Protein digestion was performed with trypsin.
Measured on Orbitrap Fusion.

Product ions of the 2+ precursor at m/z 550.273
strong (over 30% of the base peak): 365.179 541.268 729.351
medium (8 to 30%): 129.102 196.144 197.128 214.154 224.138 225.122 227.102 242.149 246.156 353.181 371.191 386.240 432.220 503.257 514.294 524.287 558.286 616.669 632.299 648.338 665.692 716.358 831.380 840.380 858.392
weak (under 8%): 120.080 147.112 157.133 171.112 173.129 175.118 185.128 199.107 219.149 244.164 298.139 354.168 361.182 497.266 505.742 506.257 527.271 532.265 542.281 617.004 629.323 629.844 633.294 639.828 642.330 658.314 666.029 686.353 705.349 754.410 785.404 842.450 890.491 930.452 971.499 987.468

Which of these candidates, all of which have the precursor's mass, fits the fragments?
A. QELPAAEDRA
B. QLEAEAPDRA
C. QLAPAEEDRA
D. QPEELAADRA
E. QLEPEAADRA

The answer is E. Ion types: b and y; matched: 8 for A, 9 for B, 5 for C, 5 for D and 11 for E.

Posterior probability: 0.99
Fragment assignments: 246.156 = y2, 361.182 = y3, 432.220 = y4, 503.257 = y5, 632.299 = y6, 729.351 = y7, 365.179 = y7(2+), 858.392 = y8, 242.149 = b2, 371.191 = b3, 505.742 = b9(2+), 840.380 = y8-H2O, 224.138 = b2-H2O, 225.122 = b2-NH3, 353.181 = b3-H2O, 354.168 = b3-NH3, 214.154 = a2, 541.268 = p-H2O(2+), 199.107 = EP-CO internal, 227.102 = EP internal, 298.139 = PEA internal